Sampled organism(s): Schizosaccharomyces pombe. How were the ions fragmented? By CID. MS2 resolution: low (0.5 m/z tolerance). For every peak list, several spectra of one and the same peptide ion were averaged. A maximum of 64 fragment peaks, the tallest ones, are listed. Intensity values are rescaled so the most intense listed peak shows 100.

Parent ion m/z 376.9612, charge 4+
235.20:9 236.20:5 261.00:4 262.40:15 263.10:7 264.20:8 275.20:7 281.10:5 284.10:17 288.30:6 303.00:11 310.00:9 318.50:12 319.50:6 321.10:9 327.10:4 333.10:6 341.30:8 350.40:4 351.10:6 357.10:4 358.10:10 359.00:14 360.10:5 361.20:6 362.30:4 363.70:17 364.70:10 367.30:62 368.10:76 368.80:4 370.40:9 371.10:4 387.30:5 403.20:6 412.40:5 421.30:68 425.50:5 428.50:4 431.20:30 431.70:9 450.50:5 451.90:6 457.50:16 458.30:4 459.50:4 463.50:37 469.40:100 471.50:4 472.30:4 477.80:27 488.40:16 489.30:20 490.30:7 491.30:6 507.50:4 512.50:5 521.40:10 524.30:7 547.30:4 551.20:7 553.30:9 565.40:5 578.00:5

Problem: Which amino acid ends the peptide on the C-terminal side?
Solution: Arginine, R.

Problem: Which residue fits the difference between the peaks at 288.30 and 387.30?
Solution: Observed difference: 99.00. Matching residue: valine (V). Residue mass: 99.07.

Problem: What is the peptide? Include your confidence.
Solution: VNHLSLSTEHVLR
Conf.: very high

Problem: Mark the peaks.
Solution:
288.30 → y2
351.10 → b3
367.30 → b7-H2O++
387.30 → y3
421.30 → y7++
469.40 → y12+++
477.80 → y8++
521.40 → y9++
524.30 → y4

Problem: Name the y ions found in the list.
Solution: y2, y3, y4, y7, y8, y9 and y12.

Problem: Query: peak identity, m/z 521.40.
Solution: That peak, m/z 521.40, is y9++: the last 9 residues (SLSTEHVLR), charge 2+.